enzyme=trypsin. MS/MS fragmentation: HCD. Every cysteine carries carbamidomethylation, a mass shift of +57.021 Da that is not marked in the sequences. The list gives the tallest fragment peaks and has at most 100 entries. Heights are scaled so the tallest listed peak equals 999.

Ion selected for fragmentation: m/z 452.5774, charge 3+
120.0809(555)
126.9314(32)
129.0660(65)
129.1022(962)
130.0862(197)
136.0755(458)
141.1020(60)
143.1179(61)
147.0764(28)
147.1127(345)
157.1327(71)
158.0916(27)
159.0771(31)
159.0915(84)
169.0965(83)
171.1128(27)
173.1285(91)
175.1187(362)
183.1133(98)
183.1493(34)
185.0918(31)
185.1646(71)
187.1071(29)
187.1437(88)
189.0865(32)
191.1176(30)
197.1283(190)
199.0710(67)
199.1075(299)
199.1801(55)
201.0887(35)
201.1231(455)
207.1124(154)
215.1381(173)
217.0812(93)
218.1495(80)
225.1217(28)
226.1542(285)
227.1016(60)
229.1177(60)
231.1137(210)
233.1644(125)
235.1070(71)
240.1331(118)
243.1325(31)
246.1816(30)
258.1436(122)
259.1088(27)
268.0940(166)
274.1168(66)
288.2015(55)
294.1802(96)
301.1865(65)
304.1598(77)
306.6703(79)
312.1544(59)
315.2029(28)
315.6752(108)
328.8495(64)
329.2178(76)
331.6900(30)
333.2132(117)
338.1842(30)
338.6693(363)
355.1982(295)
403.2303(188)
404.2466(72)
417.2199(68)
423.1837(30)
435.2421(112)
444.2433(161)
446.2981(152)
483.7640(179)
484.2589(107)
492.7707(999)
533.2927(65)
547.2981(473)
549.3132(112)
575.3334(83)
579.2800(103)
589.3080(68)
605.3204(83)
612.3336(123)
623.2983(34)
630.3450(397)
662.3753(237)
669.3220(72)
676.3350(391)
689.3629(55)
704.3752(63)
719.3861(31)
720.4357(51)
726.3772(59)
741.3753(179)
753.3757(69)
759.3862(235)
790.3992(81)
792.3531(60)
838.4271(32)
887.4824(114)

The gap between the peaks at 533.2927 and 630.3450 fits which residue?
Peak-to-peak difference 97.0523; matches proline (P), residue mass 97.0528.

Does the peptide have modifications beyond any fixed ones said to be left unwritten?
Yes. To report: cyclisation to pyroglutamate on the N-terminus.

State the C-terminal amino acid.
Lysine (K).

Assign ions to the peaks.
{"492.7707": "y8++", "129.1022": "y1-H2O", "120.0809": "imm(F)", "630.3450": "y5", "147.1127": "y1", "355.1982": "internal PKE", "759.3862": "y6", "231.1137": "a2", "130.0862": "y1-NH3", "741.3753": "y6-H2O", "483.7640": "y8-H2O++", "444.2433": "y7++", "612.3336": "y5-H2O", "258.1436": "y2-H2O", "887.4824": "y7", "549.3132": "y9++", "435.2421": "y7-H2O++", "315.6752": "y5++", "484.2589": "y8-NH3++", "306.6703": "y5-H2O++", "404.2466": "y3", "533.2927": "y4", "328.8495": "y8+++", "726.3772": "b6", "259.1088": "b2"}

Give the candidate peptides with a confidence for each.
* [Gln->pyro-Glu]-QFLPKEPEKEK [firm, 99%]